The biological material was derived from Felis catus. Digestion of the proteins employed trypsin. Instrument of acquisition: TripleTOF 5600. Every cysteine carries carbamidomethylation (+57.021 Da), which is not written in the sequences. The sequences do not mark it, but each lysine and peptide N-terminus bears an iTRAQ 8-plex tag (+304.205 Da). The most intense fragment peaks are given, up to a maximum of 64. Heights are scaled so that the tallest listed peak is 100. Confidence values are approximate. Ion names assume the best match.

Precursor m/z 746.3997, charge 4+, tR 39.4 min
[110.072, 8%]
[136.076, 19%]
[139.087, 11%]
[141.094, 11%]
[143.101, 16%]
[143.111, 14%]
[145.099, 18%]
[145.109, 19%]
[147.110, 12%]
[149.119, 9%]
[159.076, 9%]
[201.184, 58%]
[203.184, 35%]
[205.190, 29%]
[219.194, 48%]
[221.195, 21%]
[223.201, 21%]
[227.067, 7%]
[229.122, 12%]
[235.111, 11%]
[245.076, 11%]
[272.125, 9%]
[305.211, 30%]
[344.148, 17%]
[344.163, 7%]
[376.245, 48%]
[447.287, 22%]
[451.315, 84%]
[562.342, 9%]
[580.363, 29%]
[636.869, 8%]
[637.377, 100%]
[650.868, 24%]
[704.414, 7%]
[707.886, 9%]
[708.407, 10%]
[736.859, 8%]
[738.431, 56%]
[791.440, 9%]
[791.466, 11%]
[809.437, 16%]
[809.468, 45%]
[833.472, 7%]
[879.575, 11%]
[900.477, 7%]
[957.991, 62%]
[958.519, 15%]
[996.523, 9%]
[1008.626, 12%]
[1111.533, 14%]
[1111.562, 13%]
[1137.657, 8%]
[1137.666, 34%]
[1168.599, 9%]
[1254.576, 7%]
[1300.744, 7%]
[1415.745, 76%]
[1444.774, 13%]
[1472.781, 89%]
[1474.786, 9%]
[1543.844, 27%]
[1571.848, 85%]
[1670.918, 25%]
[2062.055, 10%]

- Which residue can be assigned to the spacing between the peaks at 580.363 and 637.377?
  The step is 57.014; glycine (G) has residue mass 57.021 and matches it.

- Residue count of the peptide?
  Residues: 19.

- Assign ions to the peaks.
  637.377: y3, 451.315: y1, 738.431: y4, 376.245: b1, 809.468: y5, 1137.666: b5, 305.211: whole tag, 580.363: y2, 650.868: b6++, 447.287: b2, 136.076: imm(Y), 1008.626: b4, 791.466: y5-H2O, 879.575: b3, 707.886: b7++, 562.342: y2-H2O, 1300.744: b6

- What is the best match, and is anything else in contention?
  AAKEEYNGVVEDFLATGEK - probable

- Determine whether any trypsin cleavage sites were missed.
  1, located after K3.

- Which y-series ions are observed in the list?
  y1, y2, y3, y4 and y5.

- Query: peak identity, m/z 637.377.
  m/z 637.377 is labelled y3, which refers to the last 3 residues (GEK), charge 1+.